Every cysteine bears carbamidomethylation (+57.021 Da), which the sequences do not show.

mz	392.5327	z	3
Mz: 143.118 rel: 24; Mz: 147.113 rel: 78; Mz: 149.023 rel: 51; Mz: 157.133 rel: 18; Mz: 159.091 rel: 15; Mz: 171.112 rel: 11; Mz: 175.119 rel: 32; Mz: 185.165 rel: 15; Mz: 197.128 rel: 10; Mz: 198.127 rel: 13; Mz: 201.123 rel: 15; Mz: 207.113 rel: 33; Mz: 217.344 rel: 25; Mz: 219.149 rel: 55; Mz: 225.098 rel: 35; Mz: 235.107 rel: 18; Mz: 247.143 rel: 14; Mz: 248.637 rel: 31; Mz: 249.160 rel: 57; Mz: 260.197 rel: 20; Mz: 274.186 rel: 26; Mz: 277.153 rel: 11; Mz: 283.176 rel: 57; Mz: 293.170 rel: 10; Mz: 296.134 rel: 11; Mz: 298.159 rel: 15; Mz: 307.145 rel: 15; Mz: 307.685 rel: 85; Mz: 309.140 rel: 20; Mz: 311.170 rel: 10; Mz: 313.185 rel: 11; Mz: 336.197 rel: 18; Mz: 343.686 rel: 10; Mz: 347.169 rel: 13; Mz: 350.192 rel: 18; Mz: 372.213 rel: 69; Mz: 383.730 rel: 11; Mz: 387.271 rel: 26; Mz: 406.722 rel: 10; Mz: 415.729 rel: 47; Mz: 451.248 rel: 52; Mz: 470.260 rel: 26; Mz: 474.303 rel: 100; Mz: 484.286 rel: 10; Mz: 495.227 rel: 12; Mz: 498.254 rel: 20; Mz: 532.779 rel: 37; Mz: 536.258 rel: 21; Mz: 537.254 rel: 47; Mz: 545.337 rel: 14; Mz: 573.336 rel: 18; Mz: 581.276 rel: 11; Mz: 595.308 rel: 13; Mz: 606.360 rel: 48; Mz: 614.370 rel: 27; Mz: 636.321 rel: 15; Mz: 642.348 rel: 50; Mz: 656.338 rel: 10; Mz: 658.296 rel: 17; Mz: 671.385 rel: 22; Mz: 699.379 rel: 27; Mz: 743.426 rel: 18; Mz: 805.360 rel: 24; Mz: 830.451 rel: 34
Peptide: SHWLGPSYTK
Estimated probability: 0.90
Precursor error: -0.7 ppm
Backbone bonds with an ion: 4 of 9
Source protein: AMP deaminase (AMPD2, A0A3Q1M723)
Protein positions: 770-779
Measured neutral mass: 1174.576 Da
Residues whose order the peaks leave open: S1-H2, W3-G5, S7-T9
Peak identities: {"147.11": "y1", "498.25": "y4", "595.31": "y5", "298.16": "y5^2", "225.10": "b2", "581.28": "b5", "159.09": "immonium W"}

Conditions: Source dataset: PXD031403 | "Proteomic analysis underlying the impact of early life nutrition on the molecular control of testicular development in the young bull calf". Origin (species): Bos taurus. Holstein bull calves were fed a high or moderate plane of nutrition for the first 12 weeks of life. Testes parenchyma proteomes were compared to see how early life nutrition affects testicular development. Proteins were digested with trypsin. Mass spectrometer Q Exactive, fragmentation HCD.